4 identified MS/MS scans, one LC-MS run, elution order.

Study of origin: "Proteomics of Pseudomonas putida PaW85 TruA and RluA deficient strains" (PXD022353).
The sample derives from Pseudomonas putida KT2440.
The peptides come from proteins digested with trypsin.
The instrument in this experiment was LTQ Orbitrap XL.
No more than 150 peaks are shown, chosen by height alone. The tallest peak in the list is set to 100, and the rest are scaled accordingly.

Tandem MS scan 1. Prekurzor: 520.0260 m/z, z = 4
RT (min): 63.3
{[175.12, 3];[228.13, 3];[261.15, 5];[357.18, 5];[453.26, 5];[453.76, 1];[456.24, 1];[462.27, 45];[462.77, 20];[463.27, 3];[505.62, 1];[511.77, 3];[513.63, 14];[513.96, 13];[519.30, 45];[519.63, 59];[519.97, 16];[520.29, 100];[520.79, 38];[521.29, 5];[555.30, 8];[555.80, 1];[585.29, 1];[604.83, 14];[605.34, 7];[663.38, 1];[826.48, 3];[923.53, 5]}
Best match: VQEVEANVVADPPKKPDNK (prob. 0.99)
Molecular formula: C90H149N25O31; Precursor error: -4.9 ppm; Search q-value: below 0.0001; Protein match: Transcriptional regulator SutA RNAP-binding domain-containing protein (PP_5232, Q88CE9); Taxon: Pseudomonas putida; Order taken from the database: V1-Q2, A6-V8, A10-D11, P13-D17, N18-K19
What each peak is:
228.13,b2+
261.15,y2+
357.18,b3+
453.26,y8-H2O++
453.76,y8-NH3++
456.24,b4+
462.27,y8++
462.77,y8++ iso1
463.27,y8++ iso2
555.30,y10++
555.80,y10++ iso1
585.29,b5+
604.83,y11++
605.34,y11++ iso1
663.38,int(PPKKPD)
826.48,y7+
923.53,y8+

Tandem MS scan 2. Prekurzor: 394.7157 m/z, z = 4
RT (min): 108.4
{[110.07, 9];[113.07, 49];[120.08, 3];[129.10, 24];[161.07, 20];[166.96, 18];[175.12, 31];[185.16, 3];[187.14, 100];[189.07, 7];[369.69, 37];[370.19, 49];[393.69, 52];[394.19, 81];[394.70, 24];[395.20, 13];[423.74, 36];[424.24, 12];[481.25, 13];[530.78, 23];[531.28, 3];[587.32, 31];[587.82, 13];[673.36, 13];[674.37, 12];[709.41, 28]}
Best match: TIGMLVDHGIQHVR (prob. 0.90)
Molecular formula: C68H114N22O19S; Precursor error: -0.9 ppm; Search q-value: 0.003; Protein match: Cytosine deaminase / isoguanine deaminase (codA, Q88I13); Taxon: Pseudomonas putida; Order taken from the database: T1-M4, G9-V13
What each peak is:
110.07,imm(H)
161.07,int(GM-CO)
175.12,y1+
187.14,a2+
189.07,int(GM)
423.74,y7++
424.24,y7++ iso1
481.25,y8++
530.78,y9++
531.28,y9++ iso1
587.32,y10++
587.82,y10++ iso1
709.41,y6+

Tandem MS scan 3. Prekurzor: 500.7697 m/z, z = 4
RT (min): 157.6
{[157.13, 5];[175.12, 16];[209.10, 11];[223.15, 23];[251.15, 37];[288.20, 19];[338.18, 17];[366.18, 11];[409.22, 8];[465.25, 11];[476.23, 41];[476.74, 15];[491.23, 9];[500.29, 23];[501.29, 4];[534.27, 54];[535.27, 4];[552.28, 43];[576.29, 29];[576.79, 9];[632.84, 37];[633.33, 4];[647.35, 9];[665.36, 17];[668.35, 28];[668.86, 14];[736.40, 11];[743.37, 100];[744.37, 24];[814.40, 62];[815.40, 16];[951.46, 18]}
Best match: HIDVSLALSLHAPNDELR (prob. 0.99)
Molecular formula: C87H142N26O28; Precursor error: +0.5 ppm; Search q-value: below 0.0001; Protein match: Dual-specificity RNA methyltransferase RlmN (rlmN, Q88PK0); Taxon: Pseudomonas putida; Order taken from the database: H1-I2, S9-L10, P13-E16
What each peak is:
175.12,y1+
209.10,int(HA)
223.15,a2+
251.15,b2+
288.20,y2+
338.18,a3+
366.18,b3+
409.22,int(SLHA)
465.25,b4+
476.23,y8++
476.74,y8++ iso1
534.27,b5-H2O+
535.27,b5-H2O+ iso1
552.28,b5+
576.29,y10++
576.79,y10++ iso1
632.84,y11++
633.33,y11++ iso1
647.35,b6-H2O+
665.36,b6+
668.35,y12++
668.86,y12++ iso1
736.40,b7+
743.37,y6+
744.37,y6+ iso1
814.40,y7+
951.46,y8+

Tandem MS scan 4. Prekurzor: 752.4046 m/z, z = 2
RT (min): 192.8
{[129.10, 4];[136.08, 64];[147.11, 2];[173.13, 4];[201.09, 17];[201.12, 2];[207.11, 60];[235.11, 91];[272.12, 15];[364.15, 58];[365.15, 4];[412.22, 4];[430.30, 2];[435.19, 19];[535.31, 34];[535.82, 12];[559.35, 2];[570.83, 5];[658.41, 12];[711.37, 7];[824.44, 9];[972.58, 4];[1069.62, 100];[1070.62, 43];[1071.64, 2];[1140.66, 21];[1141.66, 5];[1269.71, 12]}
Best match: YAEAPSNIVEALVK (prob. 0.99)
Molecular formula: C68H110N16O22; Precursor error: -2.3 ppm; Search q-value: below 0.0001; Protein match: Elongation factor G 1 (fusA, Q88QN8); Taxon: Pseudomonas putida; Order taken from the database: Y1-A2, S6-I8, A11-V13
What each peak is:
129.10,y1-H2O+
136.08,imm(Y)
147.11,y1+
201.09,int(AE)
207.11,a2+
235.11,b2+
272.12,int(AEA)
364.15,b3+
365.15,b3+ iso1
412.22,int(PSNI)
430.30,y4+
435.19,b4+
535.31,y10++
535.82,y10++ iso1
559.35,y5+
570.83,y11++
658.41,y6+
972.58,y9+
1069.62,y10+
1070.62,y10+ iso1
1140.66,y11+
1141.66,y11+ iso1
1269.71,y12+